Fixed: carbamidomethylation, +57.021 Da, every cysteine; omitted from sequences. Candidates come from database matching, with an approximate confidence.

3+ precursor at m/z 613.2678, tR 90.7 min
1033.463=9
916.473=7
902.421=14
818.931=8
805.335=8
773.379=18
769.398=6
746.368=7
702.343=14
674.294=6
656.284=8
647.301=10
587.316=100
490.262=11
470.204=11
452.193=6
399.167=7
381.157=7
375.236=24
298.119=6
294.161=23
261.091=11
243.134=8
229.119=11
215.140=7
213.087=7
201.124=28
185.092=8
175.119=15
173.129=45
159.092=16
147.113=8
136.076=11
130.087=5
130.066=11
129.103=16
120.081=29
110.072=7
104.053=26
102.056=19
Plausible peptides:
* EWTAWMMEADPDLSR (high, 99%)
Modifications: none; Chemical formula: C80H116N20O26S2; Calculated mass: 1836.7811 Da; Precursor error: +0.3 ppm; Matched intensity: 74%; Protein match: Schlafen family member 5 (SLFN5, Q08AF3); Location: 327-341; Organism: Homo sapiens; Stretches of unproven order: E1-W5, L13-S14
Ions assigned: 102.056: a1+ | 104.053: imm. M | 159.092: imm. W | 173.129: int LS-CO | 175.119: y1+ | 185.092: int DP-CO | 201.124: int LS | 213.087: int DP | 229.119: int DL | 261.091: int ME | 294.161: y5++ | 298.119: b2-H2O+ | 375.236: y3+ | 399.167: b3-H2O+ | 470.204: b4-H2O+ | 490.262: y4+ | 587.316: y5+ | 656.284: b5-H2O+ | 674.294: b5+ | 702.343: y6+ | 773.379: y7+ | 805.335: b6+ | 902.421: y8+ | 1033.463: y9+

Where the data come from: Organism: Homo sapiens. Proteins were proteolysed with trypsin. Fragmentation technique: HCD.